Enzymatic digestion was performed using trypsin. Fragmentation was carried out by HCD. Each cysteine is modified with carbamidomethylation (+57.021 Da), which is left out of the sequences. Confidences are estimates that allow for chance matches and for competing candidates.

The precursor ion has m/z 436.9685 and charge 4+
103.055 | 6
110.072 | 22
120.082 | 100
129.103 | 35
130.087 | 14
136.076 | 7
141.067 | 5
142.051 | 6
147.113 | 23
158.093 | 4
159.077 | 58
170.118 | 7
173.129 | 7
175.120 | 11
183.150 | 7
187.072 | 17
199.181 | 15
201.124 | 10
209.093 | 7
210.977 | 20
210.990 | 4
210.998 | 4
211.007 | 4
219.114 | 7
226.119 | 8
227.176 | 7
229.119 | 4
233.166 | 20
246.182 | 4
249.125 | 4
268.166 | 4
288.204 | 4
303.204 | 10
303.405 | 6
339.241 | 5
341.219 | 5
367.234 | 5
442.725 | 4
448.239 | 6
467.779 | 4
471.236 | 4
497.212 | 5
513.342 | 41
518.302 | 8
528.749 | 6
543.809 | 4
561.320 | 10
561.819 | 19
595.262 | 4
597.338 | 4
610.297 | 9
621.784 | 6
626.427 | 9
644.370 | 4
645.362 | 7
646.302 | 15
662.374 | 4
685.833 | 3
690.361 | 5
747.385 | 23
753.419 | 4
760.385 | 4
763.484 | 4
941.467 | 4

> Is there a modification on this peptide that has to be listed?
Yes, deamidation on N7.

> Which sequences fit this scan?
FINKDAN[Deamidated]GHGELCIR (0.99)

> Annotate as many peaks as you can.
120.08 F immonium, 747.39 y6, 110.07 H immonium, 233.17 a2, 175.12 y1, 561.32 y4, 448.24 y3, 621.78 y11²⁺, 528.75 y9²⁺, 690.36 y5, 288.20 y2, 471.24 y8²⁺, 158.09 y1-NH3, 442.73 y7²⁺, 941.47 y8, 685.83 y12²⁺

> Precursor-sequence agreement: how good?
The error is +4.9 ppm, given a calculated m/z of 436.9663.

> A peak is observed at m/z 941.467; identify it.
The peak at m/z 941.467 is y8: the last 8 residues (GHGELCIR), charge 1+.

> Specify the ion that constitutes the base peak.
The signal at m/z 120.082 is annotated F immonium: the immonium ion of phenylalanine.

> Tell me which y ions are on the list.
y1, y2, y3, y4, y5, y6, y7, y8, y9, y11 and y12.